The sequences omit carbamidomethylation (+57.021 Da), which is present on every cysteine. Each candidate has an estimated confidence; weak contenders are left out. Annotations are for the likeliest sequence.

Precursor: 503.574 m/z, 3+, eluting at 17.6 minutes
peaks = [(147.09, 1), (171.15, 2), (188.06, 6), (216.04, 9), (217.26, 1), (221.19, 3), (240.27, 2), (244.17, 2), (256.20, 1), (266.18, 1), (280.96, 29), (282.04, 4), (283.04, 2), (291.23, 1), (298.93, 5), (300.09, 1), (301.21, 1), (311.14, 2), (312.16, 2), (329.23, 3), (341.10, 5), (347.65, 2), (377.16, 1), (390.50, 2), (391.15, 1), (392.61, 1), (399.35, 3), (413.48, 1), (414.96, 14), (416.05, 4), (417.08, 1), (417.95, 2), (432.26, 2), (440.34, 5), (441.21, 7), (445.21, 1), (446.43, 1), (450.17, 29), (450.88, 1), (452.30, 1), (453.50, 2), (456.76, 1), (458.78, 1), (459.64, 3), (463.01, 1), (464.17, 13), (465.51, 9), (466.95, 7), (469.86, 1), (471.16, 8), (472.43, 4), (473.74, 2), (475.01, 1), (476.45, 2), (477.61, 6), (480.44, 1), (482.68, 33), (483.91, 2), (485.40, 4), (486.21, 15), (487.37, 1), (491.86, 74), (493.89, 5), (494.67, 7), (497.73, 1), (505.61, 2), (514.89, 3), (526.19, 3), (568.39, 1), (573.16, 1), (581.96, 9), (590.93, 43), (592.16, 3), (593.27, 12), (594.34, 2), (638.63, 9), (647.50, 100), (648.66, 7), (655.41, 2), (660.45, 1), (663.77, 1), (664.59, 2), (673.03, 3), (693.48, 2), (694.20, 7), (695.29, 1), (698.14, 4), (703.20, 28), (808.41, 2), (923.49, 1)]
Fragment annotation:
464.17 → y4
593.27 → y5 +E
694.20 → y6 +T
347.65 → y6 2+
526.19 → y9 2+ +KDN
590.93 → y10 2+ +E
647.50 → y11 2+ +L
465.51 → y12 3+ +T
216.04 → b2 +NT
329.23 → b3 +L
581.96 → y10-H2O 2+
441.21 → b4-NH3
188.06 → a2
450.17 → b8-NH3 2+ or b8-H2O 2+
638.63 → y11-H2O 2+ or y11-NH3 2+
594.34 → y5 M+1
695.29 → y6 M+1
Top hit: NTLEKDNTESTEK
ID confidence: confident, 99%
Runners-up: none
Formula: C60H101N17O28 | Theoretical neutral mass: 1507.7002 Da | Cleavages seen: 7 of 12 | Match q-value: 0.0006 | Protein: DNA-directed RNA polymerase subunit beta (rpoB, A0A7W0BZG7) | Protein positions: 219-231 | Species: Thermaerobacillus caldiproteolyticus | Stretches of unproven order: K5-N7, S10-K13

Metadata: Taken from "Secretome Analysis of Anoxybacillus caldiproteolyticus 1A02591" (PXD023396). This one is from Thermaerobacillus caldiproteolyticus. The sample: strain: 1A02591; material: culture supernatant (secretome); medium: casein medium (0.3% casein, 0.2% yeast extract, artificial seawater, pH 7.5); time: 12 h growth at 55°C; extract: TCA/acetone precipitated proteins, trypsin digest; genome: JAEILW000000000. Protease: trypsin. Mass spectrometer: LTQ Orbitrap Elite. Fragmentation method: CID. MS2 resolution: low (0.5 m/z tolerance).